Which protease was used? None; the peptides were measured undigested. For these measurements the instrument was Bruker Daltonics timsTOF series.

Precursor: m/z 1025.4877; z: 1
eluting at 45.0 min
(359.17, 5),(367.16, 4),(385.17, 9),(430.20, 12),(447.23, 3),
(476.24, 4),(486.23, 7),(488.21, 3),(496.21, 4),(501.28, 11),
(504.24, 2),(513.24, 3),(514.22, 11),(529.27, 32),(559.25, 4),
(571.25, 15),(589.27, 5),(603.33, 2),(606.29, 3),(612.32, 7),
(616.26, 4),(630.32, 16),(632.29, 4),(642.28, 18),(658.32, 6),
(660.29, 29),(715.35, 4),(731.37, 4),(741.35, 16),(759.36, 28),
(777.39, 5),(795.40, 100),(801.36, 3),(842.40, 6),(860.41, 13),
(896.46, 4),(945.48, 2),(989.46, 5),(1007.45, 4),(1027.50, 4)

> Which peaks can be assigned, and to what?
359.17: internal PGFG; 385.17: b4; 430.20: internal PGFGA; 476.24: y5-H2O; 514.22: b5-H2O; 529.27: internal PGFGAV; 571.25: b6-H2O; 632.29: a7; 642.28: b7-H2O; 660.29: b7; 731.37: a8; 741.35: b8-H2O; 759.36: b8; 777.39: y8-H2O; 795.40: y8; 842.40: b9-H2O; 860.41: b9; 896.46: y9

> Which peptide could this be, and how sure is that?
ETPGFGAVTF
Confidence: 99%